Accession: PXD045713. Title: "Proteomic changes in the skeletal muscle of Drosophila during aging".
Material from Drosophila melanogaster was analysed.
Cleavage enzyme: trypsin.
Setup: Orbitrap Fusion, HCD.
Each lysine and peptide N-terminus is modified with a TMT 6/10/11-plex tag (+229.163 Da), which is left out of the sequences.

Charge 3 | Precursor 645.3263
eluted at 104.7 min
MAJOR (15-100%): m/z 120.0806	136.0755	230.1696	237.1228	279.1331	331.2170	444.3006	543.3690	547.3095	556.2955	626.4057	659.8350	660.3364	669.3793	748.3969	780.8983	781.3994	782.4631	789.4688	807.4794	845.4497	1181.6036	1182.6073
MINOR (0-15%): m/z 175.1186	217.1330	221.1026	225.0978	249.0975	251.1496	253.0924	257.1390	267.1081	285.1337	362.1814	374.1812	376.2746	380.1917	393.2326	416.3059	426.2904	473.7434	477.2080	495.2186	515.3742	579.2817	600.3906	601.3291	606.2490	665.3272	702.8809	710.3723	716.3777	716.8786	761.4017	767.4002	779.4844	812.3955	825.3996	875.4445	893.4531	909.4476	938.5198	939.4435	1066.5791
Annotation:
ion	m/z
y_2	237.1228
y_3	374.1812
b_1	331.2170
b_2	444.3006
b_3	543.3690
b_5	807.4794
b_6	938.5198
b_7	1066.5791
b_8	1181.6036
b_9++	659.8350
b_10++	716.3777
b_11++	780.8983
b_2-H2O	426.2904
b_4-H2O	626.4057
b_5-H2O	789.4688
a_2	416.3059
a_3	515.3742
a_5	779.4844
internal-DH-CO	225.0978
internal-EH-H2O	249.0975
internal-HL	251.1496
internal-DH	253.0924
internal-HF-CO	257.1390
internal-EH	267.1081
internal-HF	285.1337
internal-HLE-H2O	362.1814
internal-HLE	380.1917
internal-DHLE	495.2186
imm(F)	120.0806
imm(Y)	136.0755
cleaved tag	230.1696
b_9++ iso1	660.3364
b_10++ iso1	716.8786
b_11++ iso1	781.3994
b_8 iso1	1182.6073
Candidate: TLVTYMQDHLEHFA, probability 99%
Intensity explained: 69%; Backbone bonds with an ion: 11 of 13; Precursor neutral mass: 1932.957 Da